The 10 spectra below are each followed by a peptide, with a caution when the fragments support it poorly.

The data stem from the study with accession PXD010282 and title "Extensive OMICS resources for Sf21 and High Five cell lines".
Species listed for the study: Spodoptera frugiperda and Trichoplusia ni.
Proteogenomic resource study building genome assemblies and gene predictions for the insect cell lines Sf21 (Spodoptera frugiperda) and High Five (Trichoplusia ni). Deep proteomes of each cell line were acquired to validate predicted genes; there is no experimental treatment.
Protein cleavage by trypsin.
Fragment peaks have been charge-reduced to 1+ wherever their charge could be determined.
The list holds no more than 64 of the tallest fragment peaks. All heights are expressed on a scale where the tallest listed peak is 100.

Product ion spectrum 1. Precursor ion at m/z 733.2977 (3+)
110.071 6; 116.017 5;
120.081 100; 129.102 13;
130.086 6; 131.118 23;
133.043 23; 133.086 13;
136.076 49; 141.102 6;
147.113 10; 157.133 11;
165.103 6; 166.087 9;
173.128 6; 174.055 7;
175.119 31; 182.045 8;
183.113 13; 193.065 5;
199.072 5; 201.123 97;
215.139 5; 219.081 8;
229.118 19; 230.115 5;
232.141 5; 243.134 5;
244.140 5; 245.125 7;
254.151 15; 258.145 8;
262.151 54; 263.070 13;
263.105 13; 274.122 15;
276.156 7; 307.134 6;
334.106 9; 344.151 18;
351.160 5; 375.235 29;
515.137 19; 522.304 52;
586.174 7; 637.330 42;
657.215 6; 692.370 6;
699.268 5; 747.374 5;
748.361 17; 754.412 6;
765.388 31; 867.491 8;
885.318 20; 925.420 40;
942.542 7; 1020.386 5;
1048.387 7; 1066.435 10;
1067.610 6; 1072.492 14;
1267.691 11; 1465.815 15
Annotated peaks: y1 +K (147.11); y2 +E (276.16); b2 +LD (229.12); b3 +D (344.15); y1-H2O (129.10); y1-NH3 (130.09); y2-H2O (258.15); a2 (201.12); Imm-H (110.07); Imm-Y (136.08)
Candidate: LDDLSDDGGNEEGSSYHMEK
Assignment confidence: 60%

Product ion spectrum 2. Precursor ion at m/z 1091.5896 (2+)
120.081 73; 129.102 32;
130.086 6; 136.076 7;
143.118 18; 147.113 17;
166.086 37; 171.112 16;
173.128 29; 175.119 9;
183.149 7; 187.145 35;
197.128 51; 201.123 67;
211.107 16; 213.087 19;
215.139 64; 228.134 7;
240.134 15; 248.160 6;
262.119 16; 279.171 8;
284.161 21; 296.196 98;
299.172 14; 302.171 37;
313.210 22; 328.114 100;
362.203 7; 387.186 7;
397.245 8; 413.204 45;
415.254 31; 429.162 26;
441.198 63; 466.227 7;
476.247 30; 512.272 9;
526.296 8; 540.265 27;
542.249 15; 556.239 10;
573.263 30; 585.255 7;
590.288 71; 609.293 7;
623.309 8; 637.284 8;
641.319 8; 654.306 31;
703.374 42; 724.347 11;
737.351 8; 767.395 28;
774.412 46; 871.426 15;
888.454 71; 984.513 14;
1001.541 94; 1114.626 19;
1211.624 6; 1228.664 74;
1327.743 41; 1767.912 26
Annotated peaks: y1 +K (147.11); y2 +T (248.16); y3 +N (362.20); y4 +N (476.25); y5 +N (590.29); y6 +I (703.37); y7 +A (774.41); y8 +N (888.45); y9 +L (1001.54); y10 +I (1114.63); y11 +N (1228.66); y12 +V (1327.74); y16 (1767.91); y18²⁺ +VT (984.51); b2 +LT (215.14); b4 +VT (415.25); y1-H2O (129.10); y1-NH3 (130.09); y5-NH3 (573.26); y8-NH3 (871.43); b2-H2O (197.13); b3-H2O (296.20); b4-H2O (397.25); b7-H2O (724.35); a2 (187.15); int TV-CO (173.13); int TV (201.12); int PD (213.09); int NI (228.13); int TVT-H2O (284.16); int LNA (299.17); int TVT (302.17); int PDD (328.11); int VTPD (413.20); int TPDD (429.16); int PDDI (441.20); int PDDIV (540.27); int PDDIVN (654.31)
Candidate: LTVTPDDIVNILNAINNNTK
Assignment confidence: 99%
Precursor mass error: +0.2 ppm
Intensity explained: 79%
Stretches of unproven order: L1-T2, V3-T4, P5-I8

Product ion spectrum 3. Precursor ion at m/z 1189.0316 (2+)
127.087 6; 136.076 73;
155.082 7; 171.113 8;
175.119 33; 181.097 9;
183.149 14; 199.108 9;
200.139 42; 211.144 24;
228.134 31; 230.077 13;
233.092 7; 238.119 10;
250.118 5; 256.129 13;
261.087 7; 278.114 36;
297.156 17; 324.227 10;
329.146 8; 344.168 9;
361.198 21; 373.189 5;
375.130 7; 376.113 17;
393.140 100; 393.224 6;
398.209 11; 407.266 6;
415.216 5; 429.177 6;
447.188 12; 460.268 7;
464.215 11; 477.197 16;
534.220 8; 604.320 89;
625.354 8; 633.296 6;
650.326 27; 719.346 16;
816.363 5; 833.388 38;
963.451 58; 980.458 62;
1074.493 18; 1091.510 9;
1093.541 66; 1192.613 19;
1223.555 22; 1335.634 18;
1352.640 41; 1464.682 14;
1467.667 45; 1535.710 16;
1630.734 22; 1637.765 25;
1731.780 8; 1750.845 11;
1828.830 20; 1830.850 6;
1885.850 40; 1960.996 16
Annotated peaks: y1 +R (175.12); y2 +W (361.20); y3 +V (460.27); y5 +GS (604.32); y6 +D (719.35); y7 +N (833.39); y8 +F (980.46); y9 +L (1093.54); y10 +V (1192.61); y11 +C(cam) (1352.64); y12 +D (1467.67); y13 +Y (1630.73); y14 +T (1731.78); y15 +P (1828.83); y16 +G (1885.85); b2 +YN (278.11); b3 +D (393.14); y2-NH3 (344.17); y7-NH3 (816.36); b2-NH3 (261.09); b3-H2O (375.13); b3-NH3 (376.11); a2 (250.12); int GP-CO (127.09); int GP (155.08); int PT-CO (171.11); int PT-H2O (181.10); int PT (199.11); int ND (230.08); int GPT-H2O (238.12); int GPT (256.13); int NDV (329.15); int C(cam)VL (373.19); int PTYD (477.20); Imm-Y (136.08)
Candidate: YNDVGPTYDC(cam)VLFNDGSVWR
Assignment confidence: 99%
Precursor mass error: +0.2 ppm
Intensity explained: 66%
Stretches of unproven order: Y1-N2, G16-S17

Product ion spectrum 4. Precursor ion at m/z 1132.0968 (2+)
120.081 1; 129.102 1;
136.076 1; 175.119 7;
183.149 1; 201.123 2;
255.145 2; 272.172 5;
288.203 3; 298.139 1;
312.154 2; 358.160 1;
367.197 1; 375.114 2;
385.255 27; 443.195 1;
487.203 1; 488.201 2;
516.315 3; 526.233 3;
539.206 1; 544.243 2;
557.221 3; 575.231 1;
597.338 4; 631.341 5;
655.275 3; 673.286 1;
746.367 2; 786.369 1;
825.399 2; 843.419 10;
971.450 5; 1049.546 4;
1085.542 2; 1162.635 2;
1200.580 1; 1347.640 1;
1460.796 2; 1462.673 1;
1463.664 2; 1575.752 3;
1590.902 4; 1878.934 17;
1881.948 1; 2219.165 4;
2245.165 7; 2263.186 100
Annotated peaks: y1 +R (175.12); y2 +P (272.17); y3 +L (385.26); y5 +PD (597.34); y14 (1590.90); b3 +(pyro)-QVT (312.15); b4 +M (443.20); b5 +T (544.24); b6 +E (673.29); b7 +L (786.37); b9 +NA (971.45); b17 (1878.93); y2-NH3 (255.15); y9-NH3 (1049.55); y10-NH3 (1162.64); y13-NH3 (1460.80); b5-H2O (526.23); b6-H2O (655.28); precursor (2263.19)
Candidate: (pyro)-QVTMTELNAIIGQQRPDLPR
Assignment confidence: 99%
Precursor mass error: -0.0 ppm
Intensity explained: 74%
Stretches of unproven order: Q1-T3, N8-A9, I10-R15, P16-D17

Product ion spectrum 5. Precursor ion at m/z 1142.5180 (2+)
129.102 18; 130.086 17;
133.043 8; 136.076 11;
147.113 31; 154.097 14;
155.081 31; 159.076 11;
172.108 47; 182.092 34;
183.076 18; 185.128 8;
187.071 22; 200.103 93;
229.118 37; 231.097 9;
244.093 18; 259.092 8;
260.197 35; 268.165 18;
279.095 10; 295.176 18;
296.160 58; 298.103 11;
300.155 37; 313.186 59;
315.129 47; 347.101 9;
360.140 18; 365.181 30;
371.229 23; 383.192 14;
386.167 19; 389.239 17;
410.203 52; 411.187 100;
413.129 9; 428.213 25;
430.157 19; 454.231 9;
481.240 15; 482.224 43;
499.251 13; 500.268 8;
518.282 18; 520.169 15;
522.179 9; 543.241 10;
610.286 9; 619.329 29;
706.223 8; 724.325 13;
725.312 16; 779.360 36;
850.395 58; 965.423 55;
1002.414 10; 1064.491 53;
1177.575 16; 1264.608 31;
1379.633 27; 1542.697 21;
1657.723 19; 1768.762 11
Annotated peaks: y1 +K (147.11); y2 +I (260.20); y3 +E (389.24); y4 +E (518.28); y5 +T (619.33); y6 +C(cam) (779.36); y7 +A (850.40); y8 +D (965.42); y9 +V (1064.49); y10 +I (1177.58); y11 +S (1264.61); y12 +D (1379.63); y13 +Y (1542.70); y14 +D (1657.72); b2 +QA (200.10); b3 +L (313.19); b4 +D (428.21); b5 +A (499.25); y1-H2O (129.10); y1-NH3 (130.09); y3-H2O (371.23); y4-H2O (500.27); y15-NH3 (1768.76); b2-H2O (182.09); b2-NH3 (183.08); b3-H2O (295.18); b3-NH3 (296.16); b4-H2O (410.20); b4-NH3 (411.19); b5-H2O (481.24); b5-NH3 (482.22); b6-NH3 (610.29); b7-H2O (724.33); b7-NH3 (725.31); b9-H2O (1002.41); a2 (172.11); int DA-CO (159.08); int AL (185.13); int DA (187.07); int LD (229.12); int TE (231.10); int QD (244.09); int EE (259.09); int DY (279.10); int ALD (300.16); int DAQ (315.13); int DAC(cam) (347.10); int TEE (360.14); int DAQD (430.16); int C(cam)TEE (520.17); int QDYD (522.18); Imm-C(cam) (133.04); Imm-Y (136.08)
Candidate: QALDAQDYDSIVDAC(cam)TEEIK
Assignment confidence: 99%
Precursor mass error: +0.1 ppm
Intensity explained: 89%
Protein match: Mitochondrial import receptor subunit TOM70 (SFRICE005413.2, A0A2H1VZ49)
Stretches of unproven order: Q1-A2

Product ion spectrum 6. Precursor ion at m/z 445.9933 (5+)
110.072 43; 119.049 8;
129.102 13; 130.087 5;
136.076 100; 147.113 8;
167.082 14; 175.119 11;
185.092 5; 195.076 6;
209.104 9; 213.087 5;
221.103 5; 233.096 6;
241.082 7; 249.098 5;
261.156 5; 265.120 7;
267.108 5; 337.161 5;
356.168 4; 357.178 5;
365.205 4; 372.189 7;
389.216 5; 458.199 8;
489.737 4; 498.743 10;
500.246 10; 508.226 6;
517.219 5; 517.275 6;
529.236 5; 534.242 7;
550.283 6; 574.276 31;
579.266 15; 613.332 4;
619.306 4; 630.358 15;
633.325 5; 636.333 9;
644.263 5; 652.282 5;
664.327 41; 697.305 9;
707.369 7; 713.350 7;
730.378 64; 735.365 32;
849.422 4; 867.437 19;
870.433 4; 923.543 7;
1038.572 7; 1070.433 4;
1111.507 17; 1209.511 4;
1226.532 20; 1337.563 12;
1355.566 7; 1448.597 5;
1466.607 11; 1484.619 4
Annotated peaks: none made
Candidate: none found

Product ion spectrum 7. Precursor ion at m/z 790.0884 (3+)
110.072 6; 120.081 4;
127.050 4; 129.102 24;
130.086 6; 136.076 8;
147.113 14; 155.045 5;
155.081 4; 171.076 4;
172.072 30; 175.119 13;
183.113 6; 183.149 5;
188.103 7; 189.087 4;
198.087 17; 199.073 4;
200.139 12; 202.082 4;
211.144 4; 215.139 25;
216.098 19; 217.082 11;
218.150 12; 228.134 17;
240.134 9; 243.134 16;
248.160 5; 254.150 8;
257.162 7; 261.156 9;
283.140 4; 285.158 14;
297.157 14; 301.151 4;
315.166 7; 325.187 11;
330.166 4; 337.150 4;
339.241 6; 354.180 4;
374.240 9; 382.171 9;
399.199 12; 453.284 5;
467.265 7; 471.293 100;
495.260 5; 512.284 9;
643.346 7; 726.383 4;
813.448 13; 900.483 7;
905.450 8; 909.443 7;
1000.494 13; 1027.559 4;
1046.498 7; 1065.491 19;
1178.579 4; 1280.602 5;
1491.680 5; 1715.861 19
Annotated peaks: y1 +K (147.11); y2 +N (261.16); y3 +I (374.24); y8 (813.45); y9 +S (900.48); y17 (1715.86); y20²⁺ +PLK (1027.56); b2 +NT (216.10); b3 +V (315.17); y1-H2O (129.10); y1-NH3 (130.09); b2-H2O (198.09); b2-NH3 (199.07); b3-H2O (297.16); b14-NH3²⁺ (726.38); a2 (188.10); int PLK (339.24); Imm-Y (136.08)
Candidate: NTVPLKPPTSNGYVSPGDAVINK
Assignment confidence: 90%
Precursor mass error: -0.0 ppm
Intensity explained: 28%
Stretches of unproven order: N1-T2, P4-K6, P7-V14, P16-V20

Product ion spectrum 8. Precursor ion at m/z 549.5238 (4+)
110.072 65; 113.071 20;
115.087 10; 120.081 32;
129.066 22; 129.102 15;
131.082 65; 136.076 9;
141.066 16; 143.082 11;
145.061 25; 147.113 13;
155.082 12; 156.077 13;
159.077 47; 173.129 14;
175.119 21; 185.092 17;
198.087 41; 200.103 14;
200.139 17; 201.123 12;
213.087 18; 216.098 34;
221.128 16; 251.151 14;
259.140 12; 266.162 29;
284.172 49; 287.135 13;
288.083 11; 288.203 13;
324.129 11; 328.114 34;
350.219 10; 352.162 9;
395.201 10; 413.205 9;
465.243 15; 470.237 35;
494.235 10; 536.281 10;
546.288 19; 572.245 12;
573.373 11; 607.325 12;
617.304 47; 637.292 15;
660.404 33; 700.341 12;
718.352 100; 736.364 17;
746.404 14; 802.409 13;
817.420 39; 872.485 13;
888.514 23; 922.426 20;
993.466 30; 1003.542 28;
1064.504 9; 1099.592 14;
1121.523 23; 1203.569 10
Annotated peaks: y1 +K (147.11); y2 +H (284.17); y4 +GE (470.24); y5 +F (617.30); y6 +T (718.35); y7 +V (817.42); y11 (1203.57); b2 +AS (159.08); b3 +G (216.10); b4 +A (287.14); y1-H2O (129.10); y2-H2O (266.16); y3-H2O (395.20); y6-H2O (700.34); b2-H2O (141.07); b3-H2O (198.09); a2 (131.08); a4 (259.14); int AA-CO (115.09); int GA (129.07); int AA (143.08); int SG (145.06); int VT-CO (173.13); int GAA (200.10); int VT (201.12); int HL (251.15); int DGD (288.08); int GEH (324.13); int VHL (350.22); int DVH (352.16); int DVHL (465.24); Imm-H (110.07); Imm-F (120.08)
Candidate: ASGAAADVHLVDGDVVTFGEHK
Assignment confidence: 90%
Precursor mass error: +0.3 ppm
Intensity explained: 62%
Stretches of unproven order: A1-S2, A5-V11, D12-V15, G19-E20

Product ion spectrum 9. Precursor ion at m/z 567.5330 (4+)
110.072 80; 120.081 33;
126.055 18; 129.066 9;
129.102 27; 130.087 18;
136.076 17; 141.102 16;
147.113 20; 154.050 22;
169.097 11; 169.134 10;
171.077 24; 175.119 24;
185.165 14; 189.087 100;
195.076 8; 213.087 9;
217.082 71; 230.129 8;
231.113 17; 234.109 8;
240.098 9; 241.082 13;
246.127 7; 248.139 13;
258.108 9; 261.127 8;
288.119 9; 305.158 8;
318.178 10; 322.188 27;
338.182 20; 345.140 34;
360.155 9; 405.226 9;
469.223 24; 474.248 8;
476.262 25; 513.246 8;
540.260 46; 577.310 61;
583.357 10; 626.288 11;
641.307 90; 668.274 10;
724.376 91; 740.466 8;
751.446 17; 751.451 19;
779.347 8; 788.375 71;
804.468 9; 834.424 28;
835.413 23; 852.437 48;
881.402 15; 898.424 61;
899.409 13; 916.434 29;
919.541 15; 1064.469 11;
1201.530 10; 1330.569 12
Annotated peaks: y1 +K (147.11); y5 (583.36); y7 +PA (751.45); y9 +PA (919.54); y13²⁺ (724.38); y1-H2O (129.10); y1-NH3 (130.09); y8-H2O (804.47); b2-H2O (241.08); b9-H2O (1064.47); b10-H2O (1201.53); b11-H2O (1330.57); int PAPAH (474.25); int HIFD (513.25); Imm-H (110.07); Imm-F (120.08)
Candidate: EEDPVHIFDHEPAPAHSVLK
Assignment confidence: 90%
Precursor mass error: +0.5 ppm
Intensity explained: 25%
Stretches of unproven order: E1-I7, F8-E11, P12-A13, P14-A15, H16-L19

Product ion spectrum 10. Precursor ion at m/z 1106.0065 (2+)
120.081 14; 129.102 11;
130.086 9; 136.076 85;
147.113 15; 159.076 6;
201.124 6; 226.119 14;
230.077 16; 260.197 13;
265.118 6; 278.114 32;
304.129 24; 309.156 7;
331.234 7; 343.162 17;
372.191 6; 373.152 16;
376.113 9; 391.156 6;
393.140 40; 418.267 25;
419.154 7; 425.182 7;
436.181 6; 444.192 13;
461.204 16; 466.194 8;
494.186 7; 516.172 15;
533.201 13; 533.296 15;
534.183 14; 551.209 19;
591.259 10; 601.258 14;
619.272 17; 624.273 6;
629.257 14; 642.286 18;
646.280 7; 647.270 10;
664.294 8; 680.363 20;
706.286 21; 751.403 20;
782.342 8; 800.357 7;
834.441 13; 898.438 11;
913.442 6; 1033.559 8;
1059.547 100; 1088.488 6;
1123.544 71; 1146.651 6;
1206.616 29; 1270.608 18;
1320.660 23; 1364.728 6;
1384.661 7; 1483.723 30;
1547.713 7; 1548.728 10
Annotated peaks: y1 +K (147.11); y2 +L (260.20); y3 +A (331.23); y4 +S (418.27); y5 +D (533.30); y6 +F (680.36); y7 +A (751.40); y8 +M(ox) (898.44); y10 +PQ (1123.54); y11 +F (1270.61); y12 +N (1384.66); y13 +Y (1547.71); b2 +GT (159.08); b4 +YN (436.18); b5 +D (551.21); b6 +I (664.29); y1-H2O (129.10); y1-NH3 (130.09); y8-CH4SO (834.44); y10-CH4SO (1059.55); y11-CH4SO (1206.62); y12-CH4SO (1320.66); y13-CH4SO (1483.72); b3-H2O (304.13); b4-NH3 (419.15); b5-H2O (533.20); b5-NH3 (534.18); b6-H2O (646.28); b6-NH3 (647.27); int PQ (226.12); int ND (230.08); int TY (265.12); int YN (278.11); int NDI (343.16); int PQM(ox) (373.15); int YND (393.14); int YNF (425.18); int PQM(ox)A (444.19); int TYND (494.19); int PQM(ox)AF (591.26); int PQM(ox)AFD (706.29); Imm-F (120.08); Imm-Y (136.08); y13+i (1548.73)
Candidate: GTYNDIYNFPQM(ox)AFDSALK
Assignment confidence: 99%
Precursor mass error: -0.3 ppm
Intensity explained: 82%
Stretches of unproven order: G1-T2, Y3-N4, P10-Q11